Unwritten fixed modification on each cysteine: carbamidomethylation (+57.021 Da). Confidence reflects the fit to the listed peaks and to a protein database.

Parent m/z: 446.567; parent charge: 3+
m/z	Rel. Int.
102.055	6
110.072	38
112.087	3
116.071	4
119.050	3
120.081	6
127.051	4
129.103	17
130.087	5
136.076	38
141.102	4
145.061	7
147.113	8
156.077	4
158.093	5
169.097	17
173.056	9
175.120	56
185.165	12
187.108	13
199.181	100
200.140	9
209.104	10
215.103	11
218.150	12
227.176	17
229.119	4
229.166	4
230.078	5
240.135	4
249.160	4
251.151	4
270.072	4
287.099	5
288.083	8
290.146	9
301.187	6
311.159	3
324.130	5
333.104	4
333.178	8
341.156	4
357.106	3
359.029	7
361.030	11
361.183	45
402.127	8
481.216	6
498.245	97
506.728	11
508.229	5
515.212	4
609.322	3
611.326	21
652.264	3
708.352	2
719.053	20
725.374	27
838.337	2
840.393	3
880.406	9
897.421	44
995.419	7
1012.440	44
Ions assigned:
175.120	y1
290.146	y2
361.183	y3
498.245	y4
611.326	y5
725.374	y6
840.393	y7
897.421	y8
1012.440	y9
506.728	y9++
227.176	b2
158.093	y1-NH3
481.216	y4-NH3
708.352	y6-NH3
880.406	y8-NH3
995.419	y9-NH3
199.181	a2
145.061	int DG-CO
173.056	int DG
187.108	int VD-CO
209.104	int HA
215.103	int VD
230.078	int DN
251.151	int LH
287.099	int GDN
288.083	int DGD
324.130	int HAD
402.127	int DGDN
110.072	immonium H
112.087	immonium R-NH3
Likeliest peptide: LIVDGDNLHADR (confident, 99%)
Theoretical neutral mass: 1336.6735 Da
Share of listed intensity explained: 72%
Bond coverage: 10 of 11
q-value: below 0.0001
Protein: Cytosol non-specific dipeptidase (HMPREF9195_00954, A0AA87TF44)
Protein positions: 97-108
Order not fixed by the main ion series: none

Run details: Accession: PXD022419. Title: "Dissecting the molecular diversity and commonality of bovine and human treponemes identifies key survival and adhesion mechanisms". Sample conditions: material: cell pellet. Enzyme: trypsin. The data come from Q Exactive.